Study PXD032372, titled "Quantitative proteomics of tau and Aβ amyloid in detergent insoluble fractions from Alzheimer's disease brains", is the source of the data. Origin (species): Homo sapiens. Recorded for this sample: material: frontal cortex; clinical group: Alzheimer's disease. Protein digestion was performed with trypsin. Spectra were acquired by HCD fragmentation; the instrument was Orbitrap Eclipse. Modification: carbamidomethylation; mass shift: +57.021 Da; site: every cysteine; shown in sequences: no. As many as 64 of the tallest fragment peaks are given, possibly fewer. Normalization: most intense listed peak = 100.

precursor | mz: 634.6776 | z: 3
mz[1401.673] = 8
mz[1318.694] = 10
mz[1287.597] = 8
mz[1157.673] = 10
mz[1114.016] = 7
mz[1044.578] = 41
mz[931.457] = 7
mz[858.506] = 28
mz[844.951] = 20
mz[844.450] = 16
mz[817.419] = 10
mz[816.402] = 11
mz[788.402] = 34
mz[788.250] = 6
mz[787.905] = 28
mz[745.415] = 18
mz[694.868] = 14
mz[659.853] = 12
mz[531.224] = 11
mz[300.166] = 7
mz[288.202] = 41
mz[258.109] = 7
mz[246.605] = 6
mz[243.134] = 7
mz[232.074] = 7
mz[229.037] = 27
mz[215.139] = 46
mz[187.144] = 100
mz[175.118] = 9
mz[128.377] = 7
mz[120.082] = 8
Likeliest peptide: TLIGEACIWLDKVDLR - firm
Modified residues: only the fixed ones; Calculated monoisotopic mass: 1901.0081 Da; Share of listed intensity explained: 73%; Species: Homo sapiens; Observed mass: 1901.011 Da
Peaks accounted for:
  175.12 y1
  187.14 a2
  215.14 b2
  232.07 internal-AC
  258.11 internal-GEA
  288.20 y2
  694.87 y11^2+
  745.42 y6
  787.91 y13^2+
  788.40 y13^2+ M+1
  844.45 y14^2+
  844.95 y14^2+ M+1
  858.51 y7
  1044.58 y8
  1157.67 y9